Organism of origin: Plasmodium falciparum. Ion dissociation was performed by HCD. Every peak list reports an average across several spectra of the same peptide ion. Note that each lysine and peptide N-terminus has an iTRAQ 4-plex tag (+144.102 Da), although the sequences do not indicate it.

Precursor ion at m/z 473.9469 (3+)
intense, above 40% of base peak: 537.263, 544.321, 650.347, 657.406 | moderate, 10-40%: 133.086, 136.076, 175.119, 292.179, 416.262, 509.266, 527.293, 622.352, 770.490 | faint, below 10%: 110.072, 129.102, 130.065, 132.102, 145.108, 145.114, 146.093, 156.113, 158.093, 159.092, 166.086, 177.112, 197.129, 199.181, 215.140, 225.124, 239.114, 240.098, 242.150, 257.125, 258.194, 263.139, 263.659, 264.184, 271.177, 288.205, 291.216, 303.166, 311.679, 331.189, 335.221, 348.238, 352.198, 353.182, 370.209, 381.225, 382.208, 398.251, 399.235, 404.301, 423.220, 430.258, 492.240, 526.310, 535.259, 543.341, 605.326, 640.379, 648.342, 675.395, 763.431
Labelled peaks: {"175.12": "y1 +R", "288.21": "y2 +L", "416.26": "y3 +Q", "544.32": "y4 +Q", "657.41": "y5 +I", "770.49": "y6 +L", "292.18": "b1 +F", "423.22": "b2 +M", "537.26": "b3 +N", "650.35": "b4 +I", "763.43": "b5 +L", "158.09": "y1-NH3", "271.18": "y2-NH3", "398.25": "y3-H2O", "399.24": "y3-NH3", "526.31": "y4-H2O", "527.29": "y4-NH3", "640.38": "y5-NH3", "264.18": "a1", "509.27": "a3", "622.35": "a4", "242.15": "internal IQ", "257.13": "internal QQ", "370.21": "internal IQQ", "145.11": "whole tag"}
What it could be:
#1 FMNILIQQLR: confident
Modifications: only the fixed ones
Elemental formula: C62[13C]3H110N17[15N]O15S
Calculated monoisotopic mass: 1418.8190 Da
Share of listed intensity explained: 73%
Residues whose order the peaks leave open: none